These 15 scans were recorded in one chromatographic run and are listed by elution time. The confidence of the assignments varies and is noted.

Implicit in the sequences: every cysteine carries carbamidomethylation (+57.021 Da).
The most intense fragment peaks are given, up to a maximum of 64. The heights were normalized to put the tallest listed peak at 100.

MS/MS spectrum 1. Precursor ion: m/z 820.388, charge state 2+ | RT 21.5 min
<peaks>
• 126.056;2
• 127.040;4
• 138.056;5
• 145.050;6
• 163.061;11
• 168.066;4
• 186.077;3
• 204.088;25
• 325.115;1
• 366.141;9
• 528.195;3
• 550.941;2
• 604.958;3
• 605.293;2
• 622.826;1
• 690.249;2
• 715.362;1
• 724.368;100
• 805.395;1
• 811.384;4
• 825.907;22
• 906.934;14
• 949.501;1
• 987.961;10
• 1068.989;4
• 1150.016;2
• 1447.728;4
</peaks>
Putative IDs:
1. EKETATLNCQSSGSK	35%
2. something unlisted	65%
Peaks accounted for: 811.384 [p-H2O++]

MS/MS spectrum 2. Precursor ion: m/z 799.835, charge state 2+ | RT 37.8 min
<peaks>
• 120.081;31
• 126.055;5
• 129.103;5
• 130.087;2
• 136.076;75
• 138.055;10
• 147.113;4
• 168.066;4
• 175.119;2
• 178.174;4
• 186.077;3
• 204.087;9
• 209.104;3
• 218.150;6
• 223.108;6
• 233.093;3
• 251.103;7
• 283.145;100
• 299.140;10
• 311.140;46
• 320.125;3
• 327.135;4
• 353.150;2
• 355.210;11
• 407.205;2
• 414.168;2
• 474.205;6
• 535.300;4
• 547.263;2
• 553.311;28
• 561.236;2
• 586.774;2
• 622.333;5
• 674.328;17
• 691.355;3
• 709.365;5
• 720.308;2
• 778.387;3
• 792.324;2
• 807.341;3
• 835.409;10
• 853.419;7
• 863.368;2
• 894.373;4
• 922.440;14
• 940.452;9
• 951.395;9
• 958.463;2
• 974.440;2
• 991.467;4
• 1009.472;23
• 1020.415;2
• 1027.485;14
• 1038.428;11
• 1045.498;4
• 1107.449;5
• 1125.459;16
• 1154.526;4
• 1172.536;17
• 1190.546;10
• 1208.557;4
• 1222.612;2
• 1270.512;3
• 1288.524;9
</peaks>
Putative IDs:
1. FYYSSGSSS(+79.97)PTHAK	99%
Peaks accounted for: 120.081 [Imm-F], 129.103 [y1-H2O], 130.087 [y1-NH3], 136.076 [Imm-Y], 147.113 [y1], 209.104 [internal-HA], 218.150 [y2], 223.108 [internal-YS-CO], 233.093 [internal-YS-H2O], 251.103 [internal-YS], 283.145 [a2], 299.140 [internal-YY-CO], 311.140 [b2], 327.135 [internal-YY], 355.210 [y3], 407.205 [internal-PTHA], 414.168 [internal-YYS], 474.205 [b3], 535.300 [y5-H2O], 553.311 [y5], 561.236 [b4], 622.333 [y6-H3PO4], 709.365 [y7-H3PO4], 720.308 [y6], 792.324 [b7], 807.341 [y7], 853.419 [y9-H3PO4], 894.373 [y8], 940.452 [y10-H3PO4], 951.395 [y9], 1020.415 [y10-H2O], 1027.485 [y11-H3PO4], 1038.428 [y10], 1107.449 [y11-H2O], 1125.459 [y11], 1190.546 [y12-H3PO4], 1270.512 [y12-H2O], 1288.524 [y12]

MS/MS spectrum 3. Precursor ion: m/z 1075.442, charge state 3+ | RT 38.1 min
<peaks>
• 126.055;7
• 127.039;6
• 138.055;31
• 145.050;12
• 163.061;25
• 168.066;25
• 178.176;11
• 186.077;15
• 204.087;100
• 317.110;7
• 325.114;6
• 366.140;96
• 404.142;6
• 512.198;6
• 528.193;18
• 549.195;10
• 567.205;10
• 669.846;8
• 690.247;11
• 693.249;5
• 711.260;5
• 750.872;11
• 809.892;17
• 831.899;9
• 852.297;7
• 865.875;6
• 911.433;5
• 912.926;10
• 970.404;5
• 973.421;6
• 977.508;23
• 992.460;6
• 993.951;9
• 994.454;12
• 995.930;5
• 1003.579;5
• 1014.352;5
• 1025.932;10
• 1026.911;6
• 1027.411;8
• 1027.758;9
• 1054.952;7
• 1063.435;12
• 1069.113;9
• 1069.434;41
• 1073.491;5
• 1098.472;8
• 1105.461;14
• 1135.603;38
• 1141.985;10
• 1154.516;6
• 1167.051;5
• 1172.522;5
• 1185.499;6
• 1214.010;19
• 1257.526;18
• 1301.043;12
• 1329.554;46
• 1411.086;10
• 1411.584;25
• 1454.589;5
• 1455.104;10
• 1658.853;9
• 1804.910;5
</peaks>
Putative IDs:
1. SGGN(+0.98)SYGSSGSSSYNTGSHGGYGTGSGGSSSYQGK	85%
2. something unlisted	15%
Peaks accounted for: 317.110 [b4], 404.142 [b5], 549.195 [b6-H2O], 567.205 [b6], 693.249 [b8-H2O], 711.260 [b8], 865.875 [y19++], 973.421 [y21++], 1054.952 [y22++], 1069.434 [p-H2O+++], 1098.472 [y23++], 1141.985 [y24++], 1154.516 [y13-H2O], 1172.522 [y13], 1185.499 [y25++], 1214.010 [y26++], 1257.526 [y27++], 1301.043 [y28++], 1329.554 [y29++], 1411.086 [y30++], 1411.584 [y30++ M+1]

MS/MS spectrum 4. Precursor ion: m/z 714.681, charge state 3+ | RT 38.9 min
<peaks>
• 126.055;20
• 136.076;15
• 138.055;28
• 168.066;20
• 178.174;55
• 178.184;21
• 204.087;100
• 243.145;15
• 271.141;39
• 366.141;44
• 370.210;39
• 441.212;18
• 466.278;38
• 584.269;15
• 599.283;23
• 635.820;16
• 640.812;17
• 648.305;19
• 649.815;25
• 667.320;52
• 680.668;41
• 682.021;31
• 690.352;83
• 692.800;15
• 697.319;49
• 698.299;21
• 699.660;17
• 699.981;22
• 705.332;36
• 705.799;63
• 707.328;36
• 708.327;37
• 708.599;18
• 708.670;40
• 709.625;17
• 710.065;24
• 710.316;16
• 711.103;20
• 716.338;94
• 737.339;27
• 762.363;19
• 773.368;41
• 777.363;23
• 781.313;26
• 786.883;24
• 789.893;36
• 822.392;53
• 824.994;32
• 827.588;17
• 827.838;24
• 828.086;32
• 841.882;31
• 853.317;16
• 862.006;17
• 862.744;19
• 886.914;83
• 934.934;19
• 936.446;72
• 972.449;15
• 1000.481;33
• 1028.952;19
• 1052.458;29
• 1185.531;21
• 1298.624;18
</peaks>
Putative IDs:
1. AAGAVEAVCTGHTGKVS(+79.97)PPPR	80%
2. something unlisted	20%
Peaks accounted for: 243.145 [a4], 271.141 [b4], 370.210 [b5], 466.278 [y4], 667.320 [y19+++], 682.021 [p-H3PO4+++], 708.670 [p-H2O+++], 737.339 [y13++], 789.893 [b17-H3PO4++], 822.392 [y15++], 886.914 [y16++], 936.446 [y17++], 1000.481 [y19++]

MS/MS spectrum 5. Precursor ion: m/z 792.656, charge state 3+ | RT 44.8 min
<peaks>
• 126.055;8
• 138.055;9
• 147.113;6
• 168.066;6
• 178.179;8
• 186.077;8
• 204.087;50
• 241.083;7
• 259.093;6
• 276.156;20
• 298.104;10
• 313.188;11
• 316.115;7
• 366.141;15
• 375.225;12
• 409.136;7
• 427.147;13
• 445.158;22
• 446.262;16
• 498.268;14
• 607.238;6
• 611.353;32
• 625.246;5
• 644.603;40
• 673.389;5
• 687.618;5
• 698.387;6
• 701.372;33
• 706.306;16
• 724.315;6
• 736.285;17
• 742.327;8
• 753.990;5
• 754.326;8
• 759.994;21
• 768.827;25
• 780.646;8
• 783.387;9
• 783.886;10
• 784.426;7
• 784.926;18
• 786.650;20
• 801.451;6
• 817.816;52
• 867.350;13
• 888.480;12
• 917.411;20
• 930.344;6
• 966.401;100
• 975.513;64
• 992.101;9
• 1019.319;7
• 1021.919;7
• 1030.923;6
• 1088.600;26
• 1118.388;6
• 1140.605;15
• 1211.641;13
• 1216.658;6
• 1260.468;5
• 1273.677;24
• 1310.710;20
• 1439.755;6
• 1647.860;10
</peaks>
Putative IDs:
1. EGEEPTVYSDDEEPKDET(+79.97)AR	45%
2. EGEEPTVYS(+79.97)DEEEPKDESAR	20%
3. EGEEPTVYS(+79.97)DDEEPKDETAR	20%
4. something unlisted	15%
Peaks accounted for, taking the likeliest candidate: 298.104 [b3-H2O], 316.115 [b3], 427.147 [b4-H2O], 445.158 [b4], 625.246 [b6-H2O], 687.618 [y17+++], 724.315 [b7-H2O], 736.285 [y12++], 742.327 [b7], 759.994 [p-H3PO4+++], 768.827 [y13-H3PO4++], 786.650 [p-H2O+++], 817.816 [y13++], 867.350 [y14++], 917.411 [y16-H3PO4++], 966.401 [y16++], 1021.919 [y17-H2O++], 1030.923 [y17++]

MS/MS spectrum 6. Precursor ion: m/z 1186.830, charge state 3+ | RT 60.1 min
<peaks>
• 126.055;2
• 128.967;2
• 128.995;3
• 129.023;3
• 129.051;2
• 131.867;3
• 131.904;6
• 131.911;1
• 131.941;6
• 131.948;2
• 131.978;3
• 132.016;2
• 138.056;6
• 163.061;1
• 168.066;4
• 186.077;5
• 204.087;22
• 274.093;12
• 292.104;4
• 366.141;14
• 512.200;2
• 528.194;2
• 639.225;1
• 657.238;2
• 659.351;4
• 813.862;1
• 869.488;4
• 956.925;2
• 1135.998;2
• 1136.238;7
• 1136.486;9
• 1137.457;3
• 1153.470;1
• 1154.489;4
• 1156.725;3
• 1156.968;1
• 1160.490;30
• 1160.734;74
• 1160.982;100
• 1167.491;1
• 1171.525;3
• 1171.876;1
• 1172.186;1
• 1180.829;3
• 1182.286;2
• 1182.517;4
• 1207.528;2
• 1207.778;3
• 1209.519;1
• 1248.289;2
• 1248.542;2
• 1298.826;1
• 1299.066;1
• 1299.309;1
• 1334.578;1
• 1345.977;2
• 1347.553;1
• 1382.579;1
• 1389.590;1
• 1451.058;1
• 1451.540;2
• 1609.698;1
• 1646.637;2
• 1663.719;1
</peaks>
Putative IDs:
1. TPGDFNYAYQKPEN(+0.98)AAGSPDEEDYDYESQEK	40%
2. TPGDFNYAYQ(+0.98)KPENAAGSPDEEDYDYESQEK	10%
3. something unlisted	50%
The fragments leave the site open.
Peaks accounted for, taking the likeliest candidate: 813.862 [b14++], 956.925 [b18++], 1137.457 [y20++], 1180.829 [p-H2O+++], 1382.579 [y24++], 1609.698 [b14-NH3], 1646.637 [y13]

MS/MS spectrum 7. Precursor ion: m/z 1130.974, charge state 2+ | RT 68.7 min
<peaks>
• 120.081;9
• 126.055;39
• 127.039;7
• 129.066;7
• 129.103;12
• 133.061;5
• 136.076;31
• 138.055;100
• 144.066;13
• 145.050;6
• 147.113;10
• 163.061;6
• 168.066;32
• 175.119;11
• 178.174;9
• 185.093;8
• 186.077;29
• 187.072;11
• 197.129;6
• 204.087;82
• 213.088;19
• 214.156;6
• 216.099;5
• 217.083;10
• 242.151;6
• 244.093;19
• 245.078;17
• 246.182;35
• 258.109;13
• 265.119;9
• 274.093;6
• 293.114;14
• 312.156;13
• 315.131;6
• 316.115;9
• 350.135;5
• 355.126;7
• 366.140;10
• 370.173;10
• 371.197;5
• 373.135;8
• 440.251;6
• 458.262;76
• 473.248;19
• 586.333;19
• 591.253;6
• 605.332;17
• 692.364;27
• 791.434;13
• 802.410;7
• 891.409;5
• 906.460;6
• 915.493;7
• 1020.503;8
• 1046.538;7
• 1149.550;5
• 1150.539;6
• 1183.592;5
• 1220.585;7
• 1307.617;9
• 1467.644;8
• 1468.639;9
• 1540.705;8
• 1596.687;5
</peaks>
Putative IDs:
1. DQ(+0.98)AGEYECSAENDVSFPDVK	85%
2. DQAGEYECSAENDVSFPDVK via the M+1 peak	10%
Deamidation and a 13C precursor both add about 1 Da.
Peaks accounted for, taking the likeliest candidate: 120.081 [Imm-F], 129.103 [y1-H2O], 136.076 [Imm-Y], 147.113 [y1], 217.083 [a2], 245.078 [b2], 246.182 [y2], 258.109 [internal-Q(+0.98)AG], 312.156 [internal-PDV], 315.131 [internal-AEN], 316.115 [b3], 350.135 [internal-GEY], 355.126 [b4-H2O], 373.135 [b4], 440.251 [y4-H2O], 458.262 [y4], 605.332 [y5], 692.364 [y6], 791.434 [y7], 906.460 [y8], 1020.503 [y9], 1149.550 [y10], 1220.585 [y11], 1307.617 [y12], 1467.644 [y13], 1468.639 [y13 M+1], 1596.687 [y14]

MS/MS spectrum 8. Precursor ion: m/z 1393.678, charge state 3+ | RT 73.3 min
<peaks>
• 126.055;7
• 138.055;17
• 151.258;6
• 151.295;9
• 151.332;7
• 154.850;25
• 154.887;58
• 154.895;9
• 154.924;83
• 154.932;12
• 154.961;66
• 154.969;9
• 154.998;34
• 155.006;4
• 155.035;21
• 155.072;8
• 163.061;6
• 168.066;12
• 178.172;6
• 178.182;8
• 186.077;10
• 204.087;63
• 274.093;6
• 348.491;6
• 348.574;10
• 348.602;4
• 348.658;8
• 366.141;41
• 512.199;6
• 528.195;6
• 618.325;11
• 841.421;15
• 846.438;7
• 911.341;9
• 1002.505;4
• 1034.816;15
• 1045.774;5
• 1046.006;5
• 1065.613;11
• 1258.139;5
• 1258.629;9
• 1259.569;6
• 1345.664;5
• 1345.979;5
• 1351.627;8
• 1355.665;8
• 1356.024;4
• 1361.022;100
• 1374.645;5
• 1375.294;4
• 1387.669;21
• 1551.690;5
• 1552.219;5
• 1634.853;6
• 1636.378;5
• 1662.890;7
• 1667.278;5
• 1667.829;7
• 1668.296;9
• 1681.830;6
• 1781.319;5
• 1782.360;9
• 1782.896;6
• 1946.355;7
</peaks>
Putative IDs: none found

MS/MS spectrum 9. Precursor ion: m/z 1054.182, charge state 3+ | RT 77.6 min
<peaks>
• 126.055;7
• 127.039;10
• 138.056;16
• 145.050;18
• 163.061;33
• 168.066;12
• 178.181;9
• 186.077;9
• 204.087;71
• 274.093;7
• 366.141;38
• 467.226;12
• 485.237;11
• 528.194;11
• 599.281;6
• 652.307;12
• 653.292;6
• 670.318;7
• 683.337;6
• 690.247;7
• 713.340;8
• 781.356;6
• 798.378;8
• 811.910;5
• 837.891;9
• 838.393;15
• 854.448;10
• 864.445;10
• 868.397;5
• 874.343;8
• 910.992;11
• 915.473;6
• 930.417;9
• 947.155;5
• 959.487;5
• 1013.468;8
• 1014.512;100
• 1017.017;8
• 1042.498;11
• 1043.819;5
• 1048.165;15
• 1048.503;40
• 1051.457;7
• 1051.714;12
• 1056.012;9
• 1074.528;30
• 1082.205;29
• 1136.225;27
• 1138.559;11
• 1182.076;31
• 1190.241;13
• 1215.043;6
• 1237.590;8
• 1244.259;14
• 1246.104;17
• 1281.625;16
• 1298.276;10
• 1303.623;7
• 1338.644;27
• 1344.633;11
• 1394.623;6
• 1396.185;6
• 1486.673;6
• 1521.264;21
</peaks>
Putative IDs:
1. EGANINAQSQN(+0.98)GFTPLYMAAQENHIDVVK	85%
2. something unlisted	15%
Peaks accounted for: 467.226 [b5-H2O], 485.237 [b5], 599.281 [b6], 652.307 [b7-H2O], 653.292 [b7-NH3], 670.318 [b7], 781.356 [b8-NH3], 798.378 [b8], 864.445 [y15++], 1013.468 [b10], 1017.017 [y18++], 1048.165 [p-H2O+++], 1048.503 [p-NH3+++], 1074.528 [y19++], 1138.559 [y20++], 1182.076 [y21++], 1237.590 [y22-NH3++], 1246.104 [y22++], 1281.625 [y23++], 1338.644 [y24++]

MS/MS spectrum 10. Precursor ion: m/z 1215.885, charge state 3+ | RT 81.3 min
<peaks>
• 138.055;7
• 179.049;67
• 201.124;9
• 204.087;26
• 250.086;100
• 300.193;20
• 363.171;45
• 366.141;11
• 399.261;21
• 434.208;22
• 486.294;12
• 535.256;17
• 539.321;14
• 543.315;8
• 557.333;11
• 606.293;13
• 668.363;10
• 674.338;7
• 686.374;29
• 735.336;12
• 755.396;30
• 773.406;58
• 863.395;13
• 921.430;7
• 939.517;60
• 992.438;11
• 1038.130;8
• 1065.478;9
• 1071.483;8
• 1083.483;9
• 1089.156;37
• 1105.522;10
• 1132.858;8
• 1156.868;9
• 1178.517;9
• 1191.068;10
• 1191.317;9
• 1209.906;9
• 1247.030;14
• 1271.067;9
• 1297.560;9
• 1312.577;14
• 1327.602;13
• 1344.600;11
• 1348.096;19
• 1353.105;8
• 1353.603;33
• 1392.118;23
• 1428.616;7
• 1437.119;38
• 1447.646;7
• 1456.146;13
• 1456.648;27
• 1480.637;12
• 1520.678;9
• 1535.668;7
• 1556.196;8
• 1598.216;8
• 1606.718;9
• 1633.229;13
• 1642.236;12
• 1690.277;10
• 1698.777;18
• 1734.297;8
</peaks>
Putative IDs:
1. TVVVSAESPPQMDESSCPSHQTWLEGAEATALAC	99%
Peaks accounted for: 179.049 [y1], 201.124 [b2], 250.086 [y2], 300.193 [b3], 363.171 [y3], 399.261 [b4], 434.208 [y4], 486.294 [b5], 535.256 [y5], 539.321 [b6-H2O], 557.333 [b6], 606.293 [y6], 668.363 [b7-H2O], 686.374 [b7], 735.336 [y7], 755.396 [b8-H2O], 773.406 [b8], 863.395 [y9], 921.430 [y17++], 992.438 [y10], 1105.522 [y11], 1271.067 [b23++], 1327.602 [b24++], 1392.118 [b25++], 1428.616 [y26-NH3++], 1437.119 [y26++], 1447.646 [b27-NH3++], 1456.146 [b27++], 1456.648 [b27++ M+1], 1480.637 [y27++], 1556.196 [b29++], 1598.216 [b30-NH3++], 1606.718 [b30++], 1633.229 [b31-H2O++], 1642.236 [b31++], 1690.277 [b32-NH3++], 1698.777 [b32++], 1734.297 [b33++]

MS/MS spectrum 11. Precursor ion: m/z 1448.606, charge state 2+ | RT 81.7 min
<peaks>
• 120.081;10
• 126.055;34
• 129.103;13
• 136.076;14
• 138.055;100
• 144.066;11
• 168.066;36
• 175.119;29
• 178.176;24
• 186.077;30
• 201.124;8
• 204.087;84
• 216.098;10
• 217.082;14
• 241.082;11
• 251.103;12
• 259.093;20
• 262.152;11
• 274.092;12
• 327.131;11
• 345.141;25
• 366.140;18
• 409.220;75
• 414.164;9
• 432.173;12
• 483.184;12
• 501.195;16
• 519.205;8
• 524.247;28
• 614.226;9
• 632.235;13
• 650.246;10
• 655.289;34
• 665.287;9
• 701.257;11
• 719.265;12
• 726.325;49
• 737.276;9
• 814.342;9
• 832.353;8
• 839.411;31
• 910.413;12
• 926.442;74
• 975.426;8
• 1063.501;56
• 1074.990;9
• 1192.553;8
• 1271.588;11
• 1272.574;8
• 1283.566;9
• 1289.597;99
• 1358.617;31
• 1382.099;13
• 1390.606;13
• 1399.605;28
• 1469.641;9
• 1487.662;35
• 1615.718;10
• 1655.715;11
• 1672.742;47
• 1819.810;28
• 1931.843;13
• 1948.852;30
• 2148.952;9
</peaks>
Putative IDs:
1. SEQSSMSIEFGQES(+79.97)PEHSLAMDFSR	99%
Peaks accounted for: 120.081 [Imm-F], 175.119 [y1], 201.124 [internal-SI], 216.098 [internal-QS], 217.082 [b2], 262.152 [y2], 327.131 [b3-H2O], 345.141 [b3], 409.220 [y3], 414.164 [b4-H2O], 432.173 [b4], 501.195 [b5-H2O], 519.205 [b5], 524.247 [y4], 632.235 [b6-H2O], 650.246 [b6], 655.289 [y5], 719.265 [b7-H2O], 726.325 [y6], 737.276 [b7], 832.353 [b8-H2O], 839.411 [y7], 910.413 [y16-H3PO4++], 926.442 [y8], 1063.501 [y9], 1074.990 [y19-H3PO4++], 1192.553 [y10], 1271.588 [y11-H2O], 1272.574 [y11-NH3], 1289.597 [y11], 1358.617 [y12-H3PO4], 1399.605 [p-H3PO4++], 1487.662 [y13-H3PO4], 1615.718 [y14-H3PO4], 1672.742 [y15-H3PO4], 1819.810 [y16-H3PO4], 1948.852 [y17-H3PO4]

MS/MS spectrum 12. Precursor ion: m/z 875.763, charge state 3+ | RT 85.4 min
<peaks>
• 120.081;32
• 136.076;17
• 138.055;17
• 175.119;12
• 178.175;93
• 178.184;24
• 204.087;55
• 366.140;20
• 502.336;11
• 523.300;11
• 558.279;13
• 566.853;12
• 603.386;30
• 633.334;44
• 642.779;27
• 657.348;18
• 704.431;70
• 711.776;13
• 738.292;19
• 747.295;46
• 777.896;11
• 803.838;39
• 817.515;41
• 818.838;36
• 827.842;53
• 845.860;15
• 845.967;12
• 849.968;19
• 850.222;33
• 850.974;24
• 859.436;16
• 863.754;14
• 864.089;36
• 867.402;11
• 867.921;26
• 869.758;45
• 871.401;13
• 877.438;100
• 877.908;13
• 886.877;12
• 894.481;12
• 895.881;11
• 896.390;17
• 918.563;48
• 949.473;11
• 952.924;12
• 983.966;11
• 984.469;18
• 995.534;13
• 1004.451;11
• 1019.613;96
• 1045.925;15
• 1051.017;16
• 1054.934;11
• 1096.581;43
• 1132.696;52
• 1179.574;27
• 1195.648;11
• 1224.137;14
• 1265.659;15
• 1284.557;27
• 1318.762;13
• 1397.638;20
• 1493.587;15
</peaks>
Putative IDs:
1. TFHETLNCCGSN(+0.98)ALTTLTTTILR	65%
2. TFHETLN(+0.98)CCGSNALTTLTTTILR	20%
3. something unlisted	15%
The fragments leave the site open.
Peaks accounted for, taking the likeliest candidate: 120.081 [Imm-F], 175.119 [y1], 502.336 [y4], 566.853 [y10++], 603.386 [y5], 704.431 [y6], 711.776 [b12++], 738.292 [b13-H2O++], 747.295 [b13++], 803.838 [b14++], 817.515 [y7], 869.758 [p-H2O+++], 895.881 [b16-H2O++], 896.390 [b16-H2O++ M+1], 918.563 [y8], 1019.613 [y9], 1132.696 [y10], 1318.762 [y12], 1493.587 [b13]

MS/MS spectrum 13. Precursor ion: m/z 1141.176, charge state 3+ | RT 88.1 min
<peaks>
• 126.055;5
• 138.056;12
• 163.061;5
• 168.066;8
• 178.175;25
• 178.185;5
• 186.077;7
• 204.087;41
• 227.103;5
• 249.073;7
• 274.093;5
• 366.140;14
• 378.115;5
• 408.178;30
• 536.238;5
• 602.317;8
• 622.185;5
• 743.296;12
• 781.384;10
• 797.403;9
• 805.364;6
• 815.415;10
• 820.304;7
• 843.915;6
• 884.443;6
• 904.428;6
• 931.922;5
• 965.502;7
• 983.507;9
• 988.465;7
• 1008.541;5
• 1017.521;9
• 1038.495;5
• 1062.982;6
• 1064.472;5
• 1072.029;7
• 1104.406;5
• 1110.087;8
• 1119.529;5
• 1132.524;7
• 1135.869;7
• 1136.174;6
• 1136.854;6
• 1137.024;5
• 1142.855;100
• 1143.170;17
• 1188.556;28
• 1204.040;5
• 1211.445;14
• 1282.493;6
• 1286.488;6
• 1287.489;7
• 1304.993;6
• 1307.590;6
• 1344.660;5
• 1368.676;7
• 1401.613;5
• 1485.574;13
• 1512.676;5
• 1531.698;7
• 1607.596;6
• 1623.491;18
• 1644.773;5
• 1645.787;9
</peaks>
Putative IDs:
1. SVEEEMDPM(+15.99)TEEEAPDAGLGVPQQDAIQPEY via the M+1 peak	55%
2. something unlisted	45%
Peaks accounted for: 408.178 [y3], 536.238 [y4], 820.304 [b7], 1188.556 [y10], 1344.660 [y12]

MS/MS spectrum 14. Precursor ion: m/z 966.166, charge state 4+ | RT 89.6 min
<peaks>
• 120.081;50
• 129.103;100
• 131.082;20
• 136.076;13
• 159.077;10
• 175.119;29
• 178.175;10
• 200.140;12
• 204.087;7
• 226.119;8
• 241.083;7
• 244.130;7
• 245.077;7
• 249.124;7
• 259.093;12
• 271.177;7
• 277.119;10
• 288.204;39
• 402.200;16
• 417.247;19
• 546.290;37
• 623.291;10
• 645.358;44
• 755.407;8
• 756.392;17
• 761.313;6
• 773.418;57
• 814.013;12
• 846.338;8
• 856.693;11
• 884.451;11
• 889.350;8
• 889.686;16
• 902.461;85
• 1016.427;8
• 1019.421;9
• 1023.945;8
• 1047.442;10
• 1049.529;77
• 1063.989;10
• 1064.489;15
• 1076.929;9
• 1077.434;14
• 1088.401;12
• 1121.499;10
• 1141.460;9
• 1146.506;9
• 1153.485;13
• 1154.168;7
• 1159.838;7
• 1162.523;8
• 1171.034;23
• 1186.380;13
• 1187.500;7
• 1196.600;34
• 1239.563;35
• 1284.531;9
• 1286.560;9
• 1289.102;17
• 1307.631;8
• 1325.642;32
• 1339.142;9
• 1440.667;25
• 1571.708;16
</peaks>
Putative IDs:
1. SAKDS(+79.97)DDEEEVVHVDRDHFMDEFFEQVEEIR	90%
Peaks accounted for: 120.081 [Imm-F], 131.082 [a2], 159.077 [b2], 175.119 [y1], 200.140 [internal-AK], 241.083 [internal-EE-H2O], 244.130 [internal-KD], 245.077 [internal-DE], 249.124 [internal-EF-CO], 259.093 [internal-EE], 271.177 [y2-NH3], 277.119 [internal-EF], 288.204 [y2], 402.200 [b4], 417.247 [y3], 546.290 [y4], 645.358 [y5], 755.407 [y6-H2O], 756.392 [y6-NH3], 773.418 [y6], 846.338 [b21+++], 884.451 [y7-H2O], 889.350 [b22+++], 889.686 [b22+++ M+1], 902.461 [y7], 1049.529 [y8], 1063.989 [y16++], 1064.489 [y16++ M+1], 1088.401 [b10-H3PO4], 1121.499 [y17++], 1162.523 [y18-NH3++], 1171.034 [y18++], 1186.380 [b10], 1196.600 [y9], 1239.563 [y19++], 1284.531 [b22-H3PO4++], 1289.102 [y20++], 1307.631 [y10-H2O], 1325.642 [y10], 1440.667 [y11], 1571.708 [y12]

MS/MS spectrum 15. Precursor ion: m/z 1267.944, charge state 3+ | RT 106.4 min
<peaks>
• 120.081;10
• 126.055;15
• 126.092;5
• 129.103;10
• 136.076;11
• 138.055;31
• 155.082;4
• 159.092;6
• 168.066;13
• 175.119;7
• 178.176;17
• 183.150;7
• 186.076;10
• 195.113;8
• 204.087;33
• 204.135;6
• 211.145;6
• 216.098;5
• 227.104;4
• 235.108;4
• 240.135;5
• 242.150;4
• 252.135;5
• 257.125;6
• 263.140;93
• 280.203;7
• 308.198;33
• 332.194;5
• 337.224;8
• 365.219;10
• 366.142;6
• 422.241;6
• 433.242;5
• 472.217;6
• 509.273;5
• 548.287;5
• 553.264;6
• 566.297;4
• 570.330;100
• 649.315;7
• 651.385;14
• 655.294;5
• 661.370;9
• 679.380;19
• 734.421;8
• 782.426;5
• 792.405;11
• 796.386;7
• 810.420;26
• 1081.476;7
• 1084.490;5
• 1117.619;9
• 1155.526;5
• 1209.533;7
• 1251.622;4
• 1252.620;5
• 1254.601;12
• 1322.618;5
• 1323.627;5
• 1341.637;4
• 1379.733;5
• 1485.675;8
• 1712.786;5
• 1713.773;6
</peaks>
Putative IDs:
1. SQQQKPEEEAVSSSQS(+79.97)PTATEIPGPLGSGLMPPLPF	55%
2. SQQQKPEEEAVSSS(+79.97)QSPTATEIPGPLGSGLMPPLPF	10%
3. SQQQKPEEEAVSS(+79.97)SQSPTATEIPGPLGSGLMPPLPF	10%
4. something unlisted	25%
The fragments leave the site open.
Peaks accounted for, taking the likeliest candidate: 120.081 [Imm-F], 216.098 [b2], 252.135 [internal-PGP], 263.140 [y2], 308.198 [internal-PPL], 365.219 [internal-IPGP], 422.241 [internal-PGPLG], 472.217 [b4], 509.273 [internal-PGPLGS], 570.330 [y5], 655.294 [internal-PEEEAV], 1084.490 [b9], 1155.526 [b10], 1254.601 [b11], 1323.627 [b12-H2O], 1341.637 [b12], 1379.733 [y14], 1485.675 [b29-H2O++], 1712.786 [b16-H3PO4], 1713.773 [b33++]

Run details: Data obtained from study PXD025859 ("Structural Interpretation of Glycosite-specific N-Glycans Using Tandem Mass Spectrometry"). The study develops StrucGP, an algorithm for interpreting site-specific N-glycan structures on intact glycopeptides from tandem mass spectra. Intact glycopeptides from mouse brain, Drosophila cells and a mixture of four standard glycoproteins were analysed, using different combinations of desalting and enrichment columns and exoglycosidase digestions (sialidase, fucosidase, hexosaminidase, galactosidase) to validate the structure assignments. The sample: organism: Mus musculus; material: brain; treatment: untreated; extract: MAX glycopeptide enrichment. The sample was digested using trypsin. Fragmentation was carried out by HCD, with Orbitrap Fusion Lumos as the instrument.